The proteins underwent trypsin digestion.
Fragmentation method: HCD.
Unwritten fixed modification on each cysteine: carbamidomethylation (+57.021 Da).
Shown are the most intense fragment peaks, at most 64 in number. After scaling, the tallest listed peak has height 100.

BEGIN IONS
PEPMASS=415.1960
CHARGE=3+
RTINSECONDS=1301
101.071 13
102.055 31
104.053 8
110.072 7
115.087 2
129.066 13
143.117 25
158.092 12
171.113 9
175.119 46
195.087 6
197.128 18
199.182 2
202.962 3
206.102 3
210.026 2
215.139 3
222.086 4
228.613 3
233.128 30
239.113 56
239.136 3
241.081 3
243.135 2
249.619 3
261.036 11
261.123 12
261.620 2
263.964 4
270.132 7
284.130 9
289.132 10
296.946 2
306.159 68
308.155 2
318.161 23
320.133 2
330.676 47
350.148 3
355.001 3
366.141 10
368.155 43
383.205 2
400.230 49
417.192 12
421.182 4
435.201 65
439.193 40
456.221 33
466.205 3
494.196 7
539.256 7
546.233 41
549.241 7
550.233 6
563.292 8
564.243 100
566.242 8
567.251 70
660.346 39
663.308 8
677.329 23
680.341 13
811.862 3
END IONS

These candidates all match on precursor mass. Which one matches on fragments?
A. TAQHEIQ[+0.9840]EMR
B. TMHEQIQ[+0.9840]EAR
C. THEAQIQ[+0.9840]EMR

Candidate C, THEAQIQ[+0.9840]EMR. The matched b and y ions number 8 for A, 2 for B and 11 for C.

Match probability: 99%
Interpreted peaks:
- y4, 564.243
- b5, 567.251
- y2, 306.159
- y3, 435.201
- b2, 239.113
- y1, 175.119
- b3, 368.155
- y4-H2O, 546.233
- b4, 439.193
- E immonium, 102.055
- y5, 677.329
- b6, 680.341
- Q immonium, 101.071
- y3-H2O, 417.192
- y1-NH3, 158.092
- y2-NH3, 289.132
- b5++, 284.130
- M immonium, 104.053
- b6-NH3, 663.308
- b5-H2O, 549.241
- H immonium, 110.072
- a5, 539.256
- b4-H2O, 421.182
- internal-HEAQ, 466.205
- internal-IQ[+0.9840]-CO, 215.139
- b3-H2O, 350.148
- internal-IQ[+0.9840], 243.135